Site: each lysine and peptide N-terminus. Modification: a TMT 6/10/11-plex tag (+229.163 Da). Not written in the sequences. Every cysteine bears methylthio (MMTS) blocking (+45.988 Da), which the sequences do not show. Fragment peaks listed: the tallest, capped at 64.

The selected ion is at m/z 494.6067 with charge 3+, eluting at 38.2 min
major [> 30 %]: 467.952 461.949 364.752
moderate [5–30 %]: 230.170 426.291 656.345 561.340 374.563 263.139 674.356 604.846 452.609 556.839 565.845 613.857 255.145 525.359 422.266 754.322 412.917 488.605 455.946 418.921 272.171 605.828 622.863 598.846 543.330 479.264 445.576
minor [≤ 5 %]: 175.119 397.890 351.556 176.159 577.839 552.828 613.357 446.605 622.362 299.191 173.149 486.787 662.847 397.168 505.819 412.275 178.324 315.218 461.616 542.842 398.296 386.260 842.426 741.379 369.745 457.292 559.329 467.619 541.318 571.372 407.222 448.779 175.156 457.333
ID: S[+79.9663]LEDVKPR, 0.99
Modifications: phosphorylation on S1
Chemical formula: C56[13C]8H111N14[15N]2O21P
Precursor error: -5.0 ppm
Share of listed intensity explained: 42%
Bond coverage: 7 of 7
Protein: Protein PRRC2C (Prrc2c, Q3TLH4)
Location: 853-860
Organism: Mus musculus
Residues whose order the peaks leave open: none
Marked peaks:
| m/z | ion |
|---|---|
| 175.119 | y(1) |
| 230.170 | tag ion |
| 255.145 | y(2)-NH3 |
| 272.171 | y(2) |
| 315.218 | y(3)++ |
| 364.752 | y(4)++ |
| 397.168 | b(1) |
| 412.275 | b(2)-H3PO4 |
| 422.266 | y(5)++ |
| 461.949 | precursor-H3PO4+++ |
| 486.787 | y(6)++ |
| 488.605 | precursor-H2O+++ |
| 541.318 | b(3)-H3PO4 |
| 543.330 | y(7)++ |
| 556.839 | b(6)-H3PO4++ |
| 605.828 | b(6)++ |
| 656.345 | b(4)-H3PO4 |
| 754.322 | b(4) |

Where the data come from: This one is from Mus musculus. Conditions of this sample: strain: C57BL/6J; material: quadriceps muscle; extract: TiO2 phosphopeptide enrichment (acetyl-lysine flow-through); sex: female; mixed groups: young, aged, aged + Corylin, pooled reference. Protease used: trypsin. Run on Orbitrap Fusion Lumos.